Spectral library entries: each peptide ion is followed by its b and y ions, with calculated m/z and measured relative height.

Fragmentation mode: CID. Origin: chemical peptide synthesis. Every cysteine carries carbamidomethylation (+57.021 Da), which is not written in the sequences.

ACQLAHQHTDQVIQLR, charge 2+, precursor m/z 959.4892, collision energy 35
[360.134, 40] b3
[416.262, 180] y3
[473.218, 90] b4
[529.346, 100] y4
[544.255, 100] b5
[628.414, 50] y5
[645.786, 40] b11²⁺
[681.314, 270] b6
[687.865, 80] y11²⁺
[695.320, 30] b12²⁺
[751.862, 20] b13²⁺
[756.473, 800] y6
[779.926, 80] y13²⁺
[809.372, 350] b7
[871.500, 280] y7
[923.971, 170] y15²⁺
[946.431, 170] b8
[972.547, 360] y8
[1047.479, 80] b9
[1109.606, 1000] y9
[1162.506, 540] b10
[1237.665, 450] y10
[1290.564, 20] b11
[1374.724, 180] y11
[1389.633, 150] b12
[1445.761, 100] y12
[1502.717, 170] b13
[1558.845, 50] y13
[1630.775, 90] b14
[1743.859, 180] b15

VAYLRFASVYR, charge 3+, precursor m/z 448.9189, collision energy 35
[171.113, 100] b2
[175.119, 10] y1
[302.184, 10] b5²⁺
[334.176, 20] b3
[338.182, 30] y2
[375.719, 20] b6²⁺
[411.237, 70] b7²⁺
[437.251, 30] y3
[506.290, 100] y8²⁺
[524.283, 70] y4
[587.822, 1000] y9²⁺
[595.320, 10] y5
[623.341, 240] y10²⁺

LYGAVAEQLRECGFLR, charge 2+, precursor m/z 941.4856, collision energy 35
[277.155, 40] b2
[288.203, 30] y2
[334.176, 190] b3
[405.213, 110] b4
[435.271, 50] y3
[492.293, 210] y4
[504.282, 60] b5
[525.779, 50] y8²⁺
[551.306, 10] b10²⁺
[575.319, 60] b6
[589.809, 460] y9²⁺
[615.828, 30] b11²⁺
[652.324, 1000] y5
[654.330, 150] y10²⁺
[689.848, 160] y11²⁺
[695.843, 20] b12²⁺
[704.361, 70] b7
[724.354, 20] b13²⁺
[739.383, 140] y12²⁺
[774.901, 80] y13²⁺
[781.366, 680] y6
[797.888, 40] b14²⁺
[803.412, 430] y14²⁺
[832.420, 70] b8
[854.430, 20] b15²⁺
[884.944, 200] y15²⁺
[945.504, 30] b9
[1050.551, 50] y8
[1101.605, 360] b10
[1178.610, 100] y9
[1230.648, 730] b11
[1307.652, 30] y10
[1378.690, 40] y11
[1390.678, 90] b12
[1447.700, 80] b13
[1477.758, 10] y12
[1594.768, 140] b14
[1707.852, 440] b15

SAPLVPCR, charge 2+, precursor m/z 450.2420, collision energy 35
[369.213, 20] b4
[371.207, 1000] y6²⁺
[432.202, 160] y3
[468.282, 90] b5
[531.271, 30] y4
[644.355, 10] y5
[741.408, 20] y6

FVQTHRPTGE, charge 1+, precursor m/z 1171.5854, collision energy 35
[375.203, 20] b3
[403.182, 40] y4
[476.250, 10] b4
[559.283, 100] y5
[613.309, 180] b5
[696.342, 250] y6
[769.410, 1000] b6
[797.390, 160] y7
[925.449, 70] y8
[967.511, 30] b8
[1024.517, 630] y9

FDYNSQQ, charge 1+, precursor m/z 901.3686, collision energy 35
[275.135, 40] y2
[362.167, 90] y3
[426.166, 20] b3
[476.210, 140] y4
[540.209, 220] b4
[627.241, 170] b5
[639.273, 240] y5
[755.299, 1000] b6

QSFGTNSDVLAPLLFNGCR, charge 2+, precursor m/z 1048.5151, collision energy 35
[392.171, 20] y3
[506.214, 60] y4
[653.282, 150] y5
[687.864, 10] y12²⁺
[722.310, 10] b7
[766.366, 110] y6
[837.337, 30] b8
[867.436, 10] y16²⁺
[879.451, 20] y7
[936.406, 30] b9
[940.970, 30] y17²⁺
[976.503, 1000] y8
[984.486, 30] y18²⁺
[1120.527, 140] b11
[1160.625, 200] y10
[1259.693, 80] y11
[1330.664, 20] b13
[1374.720, 30] y12
[1443.748, 30] b14
[1461.752, 30] y13
[1575.795, 20] y14
[1590.816, 20] b15
[1733.864, 10] y16

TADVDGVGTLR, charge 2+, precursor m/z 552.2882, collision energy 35
[173.092, 140] b2
[175.119, 40] y1
[288.203, 470] y2
[359.198, 260] y7²⁺
[387.187, 260] b4
[389.251, 130] y3
[446.272, 840] y4
[466.246, 110] y9²⁺
[502.214, 330] b5
[545.341, 110] y5
[559.236, 20] b6
[602.362, 490] y6
[658.304, 320] b7
[715.326, 60] b8
[717.389, 1000] y7
[816.457, 280] y8
[929.457, 30] b10
[931.484, 670] y9

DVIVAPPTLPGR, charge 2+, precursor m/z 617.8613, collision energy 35
[215.103, 40] b2
[328.187, 100] b3
[329.193, 70] y3
[369.219, 50] y7²⁺
[404.737, 10] y8²⁺
[427.255, 200] b4
[442.277, 20] y4
[454.272, 20] y9²⁺
[498.292, 610] b5
[510.814, 180] y10²⁺
[543.325, 30] y5
[560.348, 130] y11²⁺
[595.345, 100] b6
[640.378, 20] y6
[737.430, 1000] y7
[793.445, 60] b8
[808.468, 390] y8
[906.529, 60] b9
[907.536, 150] y9
[1060.604, 20] b11

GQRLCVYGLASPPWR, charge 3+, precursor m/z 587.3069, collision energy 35
[278.156, 100] y4²⁺
[321.672, 50] y5²⁺
[342.188, 10] b3
[357.689, 30] b6²⁺
[361.198, 10] y2
[413.732, 20] y7²⁺
[439.221, 90] b7²⁺
[442.243, 30] y8²⁺
[458.251, 50] y3
[467.732, 50] b8²⁺
[524.274, 570] b9²⁺
[555.304, 600] y4
[559.792, 1000] b10²⁺
[573.309, 10] y10²⁺
[603.308, 760] b11²⁺
[615.303, 20] b5
[642.336, 550] y5
[651.835, 20] b12²⁺
[713.373, 240] y6
[714.372, 160] b6
[787.917, 50] y13²⁺
[793.401, 30] b14²⁺
[826.457, 20] y7
[877.435, 30] b7
[883.478, 50] y8
[934.456, 40] b8
[1047.540, 40] b9
[1118.578, 20] b10
[1205.609, 30] b11

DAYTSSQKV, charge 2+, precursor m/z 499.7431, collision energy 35
[187.071, 210] b2
[246.181, 120] y2
[350.135, 370] b3
[374.240, 50] y3
[406.711, 720] y7²⁺
[441.204, 380] b8²⁺
[442.230, 170] y8²⁺
[451.182, 320] b4
[461.272, 200] y4
[538.214, 70] b5
[548.304, 490] y5
[625.246, 30] b6
[649.352, 1000] y6
[753.305, 190] b7
[812.415, 580] y7
[881.400, 350] b8

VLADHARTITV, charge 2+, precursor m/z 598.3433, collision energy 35
[213.160, 60] b2
[219.134, 100] y2
[284.197, 20] b3
[382.214, 40] b7²⁺
[399.224, 170] b4
[433.266, 210] y4
[456.749, 70] y8²⁺
[489.280, 510] b9²⁺
[492.267, 410] y9²⁺
[536.283, 110] b5
[539.804, 1000] b10²⁺
[548.809, 360] y10²⁺
[589.367, 660] y5
[607.320, 50] b6
[660.404, 180] y6
[763.421, 50] b7
[797.463, 190] y7
[864.469, 60] b8
[912.490, 90] y8
[977.553, 220] b9
[983.527, 210] y9
[1078.600, 30] b10